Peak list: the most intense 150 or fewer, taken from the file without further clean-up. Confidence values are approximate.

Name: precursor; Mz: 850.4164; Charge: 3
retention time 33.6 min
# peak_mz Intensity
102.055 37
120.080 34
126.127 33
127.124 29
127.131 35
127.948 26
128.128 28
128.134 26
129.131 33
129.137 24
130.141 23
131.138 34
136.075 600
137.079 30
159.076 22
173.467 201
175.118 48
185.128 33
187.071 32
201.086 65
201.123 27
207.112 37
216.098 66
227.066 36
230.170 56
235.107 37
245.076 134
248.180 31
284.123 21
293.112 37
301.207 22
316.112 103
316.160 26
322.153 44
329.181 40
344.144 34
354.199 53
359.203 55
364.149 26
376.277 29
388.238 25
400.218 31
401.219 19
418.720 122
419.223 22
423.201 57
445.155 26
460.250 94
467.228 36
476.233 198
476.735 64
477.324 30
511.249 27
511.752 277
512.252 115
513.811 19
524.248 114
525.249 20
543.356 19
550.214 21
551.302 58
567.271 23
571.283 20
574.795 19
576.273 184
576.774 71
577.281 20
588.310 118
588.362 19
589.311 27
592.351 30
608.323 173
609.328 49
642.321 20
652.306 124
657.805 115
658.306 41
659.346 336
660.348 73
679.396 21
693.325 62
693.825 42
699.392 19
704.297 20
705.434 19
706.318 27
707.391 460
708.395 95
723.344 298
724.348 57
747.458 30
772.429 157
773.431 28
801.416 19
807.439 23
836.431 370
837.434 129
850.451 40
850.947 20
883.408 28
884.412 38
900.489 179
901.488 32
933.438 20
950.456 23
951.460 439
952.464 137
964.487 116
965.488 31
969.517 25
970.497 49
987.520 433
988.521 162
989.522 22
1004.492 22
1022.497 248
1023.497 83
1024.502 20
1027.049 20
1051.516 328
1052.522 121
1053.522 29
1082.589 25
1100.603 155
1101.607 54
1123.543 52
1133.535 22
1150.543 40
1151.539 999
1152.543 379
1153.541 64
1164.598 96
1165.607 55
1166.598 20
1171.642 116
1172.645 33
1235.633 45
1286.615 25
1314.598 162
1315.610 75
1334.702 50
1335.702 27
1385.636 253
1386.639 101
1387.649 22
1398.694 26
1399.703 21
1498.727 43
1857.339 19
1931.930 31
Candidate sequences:
1. [TMT6plex]-ASYGVEDAEYAISQLAQTTM[Oxidation]R (very strong)
Chemical formula: C106[13C]4H174N27[15N]O39S; Calculated monoisotopic mass: 2548.2318 Da; Intensity explained: 81%; Source protein: Prohibitin-like protein (CTHT_0041710, G0SAB8); Observed mass: 2548.227 Da
Identified fragments: 1151.54: b9, 136.08: imm. Y, 707.39: b5, 951.46: b7, 987.52: y9-64, 1152.54: b9 13C, 836.43: b6, 659.35: y6-64, 1051.52: y9, 723.34: y6, 1385.64: b11, 1022.50: b8, 900.49: y8-64, 608.32: b4, 988.52: y9-64 13C, 1314.60: b10, 772.43: y7-64, 1100.60: y10-64, 952.46: b7 13C, 245.08: internal-ED, 837.43: b6 13C, 652.31: y5, 418.72: y7^2+, 1052.52: y9 13C, 588.31: y5-64, 964.49: y8, 1171.64: y11-64, 524.25: y4, 316.11: internal-EDA, 1386.64: b11 13C, 1164.60: y10, 708.40: b5 13C, 460.25: y4-64, 1023.50: b8 13C, 1315.61: b10 13C, 660.35: y6-64 13C, 216.10: internal-SQ, 201.09: internal-AE, 1153.54: b9 13C2, 551.30: b3, 423.20: y3, 724.35: y6 13C, 230.17: tag ion, 1165.61: y10 13C, 359.20: y3-64, 1101.61: y10-64 13C, 1123.54: a9, 1334.70: y12-64, 609.33: b4 13C, 175.12: y1, 1235.63: y11, 322.15: y2, 1498.73: b12, 329.18: internal-ISQ, 235.11: internal-YA, 207.11: internal-YA-28, 293.11: internal-EY, 102.06: imm. E, 227.07: internal-ED-18, 127.13: tag reporter, 131.14: tag reporter, 344.14: internal-VED, 126.13: tag reporter, 129.13: tag reporter, 1172.65: y11-64 13C, 185.13: internal-AI, 187.07: internal-DA, 901.49: y8-64 13C, 965.49: y8 13C, 400.22: internal-AISQ, 137.08: imm. Y 13C, 1053.52: y9 13C2, 127.12: tag reporter, 128.13: tag reporter, 773.43: y7-64 13C, 589.31: y5-64 13C, 201.12: internal-IS, 1335.70: y12-64 13C, 706.32: y6-17, 128.13: tag reporter, 445.16: internal-EDAE, 364.15: internal-AEY, 1398.69: y12, 388.24: b2, 1286.62: a10, 129.14: tag reporter, 130.14: tag reporter, 159.08: internal-DA-28, 989.52: y9-64 13C2, 419.22: y7^2+ 13C, 301.21: b1, 1004.49: b8-18, 1133.54: b9-18, 1387.65: b11 13C2, 1399.70: y12 13C, 679.40: a5, 525.25: y4 13C, 1024.50: b8 13C2, 401.22: internal-AISQ 13C

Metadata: This one is from Thermochaetoides thermophila. Proteins were subjected to digestion with trypsin. The spectra come from Q Exactive Plus, and fragmentation was by HCD.